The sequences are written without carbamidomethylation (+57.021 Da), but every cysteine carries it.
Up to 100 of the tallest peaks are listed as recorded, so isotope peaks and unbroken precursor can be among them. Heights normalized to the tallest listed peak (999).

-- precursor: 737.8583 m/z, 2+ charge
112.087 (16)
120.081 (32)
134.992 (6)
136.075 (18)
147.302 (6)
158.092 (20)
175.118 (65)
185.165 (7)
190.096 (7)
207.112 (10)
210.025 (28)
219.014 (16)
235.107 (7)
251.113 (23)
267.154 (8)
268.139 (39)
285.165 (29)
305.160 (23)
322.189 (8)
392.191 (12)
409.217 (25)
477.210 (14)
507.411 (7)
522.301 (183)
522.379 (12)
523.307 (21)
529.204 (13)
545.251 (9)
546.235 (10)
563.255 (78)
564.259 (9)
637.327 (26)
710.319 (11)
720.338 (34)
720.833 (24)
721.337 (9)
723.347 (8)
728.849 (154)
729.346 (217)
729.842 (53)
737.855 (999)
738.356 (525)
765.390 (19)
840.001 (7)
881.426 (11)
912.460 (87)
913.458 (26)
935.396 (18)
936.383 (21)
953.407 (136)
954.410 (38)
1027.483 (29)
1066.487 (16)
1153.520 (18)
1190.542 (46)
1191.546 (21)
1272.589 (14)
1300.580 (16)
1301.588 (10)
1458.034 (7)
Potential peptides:
* QRYDFQDLSFR: 99%
Modified residues: none | Elemental formula: C66H95N19O20 | Precursor error: +1.3 ppm | Matched intensity: 93% | Cleavages seen: 9 of 10
Matched peaks: 175.118 -> y1 +R, 322.189 -> y2 +F, 409.217 -> y3 +S, 522.301 -> y4 +L, 637.327 -> y5 +D, 765.390 -> y6 +Q, 912.460 -> y7 +F, 1027.483 -> y8 +D, 1190.542 -> y9 +Y, 285.165 -> b2 +QR, 563.255 -> b4 +YD, 710.319 -> b5 +F, 953.407 -> b7 +QD, 477.210 -> b7²⁺, 1066.487 -> b8 +L, 1153.520 -> b9 +S, 1300.580 -> b10 +F, 158.092 -> y1-NH3, 305.160 -> y2-NH3, 392.191 -> y3-NH3, 267.154 -> b2-H2O, 268.139 -> b2-NH3, 935.396 -> b7-H2O, 936.383 -> b7-NH3, 1272.589 -> a10, 728.849 -> parent-H2O²⁺, 729.346 -> parent-NH3²⁺, 737.855 -> parent²⁺, 207.112 -> int SF-CO, 235.107 -> int SF, 112.087 -> immonium R-NH3, 120.081 -> immonium F, 136.075 -> immonium Y, 523.307 -> y4 13C, 564.259 -> b4 13C, 729.842 -> parent-NH3²⁺ 13C, 738.356 -> parent²⁺ 13C, 913.458 -> y7 13C, 954.410 -> b7 13C, 1191.546 -> y9 13C, 1301.588 -> b10 13C

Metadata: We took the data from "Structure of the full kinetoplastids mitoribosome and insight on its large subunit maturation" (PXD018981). The study's record names Leishmania tarentolae and Trypanosoma cruzi cruzi. Digestion: trypsin. The data come from Q Exactive.